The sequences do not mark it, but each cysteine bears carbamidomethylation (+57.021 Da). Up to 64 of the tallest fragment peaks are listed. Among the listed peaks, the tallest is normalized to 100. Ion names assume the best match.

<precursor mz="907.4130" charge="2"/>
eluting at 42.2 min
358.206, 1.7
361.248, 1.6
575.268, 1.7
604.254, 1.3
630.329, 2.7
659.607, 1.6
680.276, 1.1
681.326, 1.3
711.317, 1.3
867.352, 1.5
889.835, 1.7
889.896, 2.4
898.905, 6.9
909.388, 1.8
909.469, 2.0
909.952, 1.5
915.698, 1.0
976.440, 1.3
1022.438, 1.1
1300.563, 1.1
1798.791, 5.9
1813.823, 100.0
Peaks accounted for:
| m/z | ion |
|---|---|
| 575.27 | y5 |
| 1022.44 | y9 |
| 898.91 | precursor-NH3^2+ |
| 1813.82 | precursor |
Match: KGGSIADYAFNDSEPDK
ID confidence: toss-up, 60%
Could also be: none
Observed mass: 1812.811 Da

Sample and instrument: The analysed material came from Flavobacterium johnsoniae. Sample details: medium: CYE medium. Enzymatic digestion was performed using trypsin. Spectra were acquired on timsTOF Pro.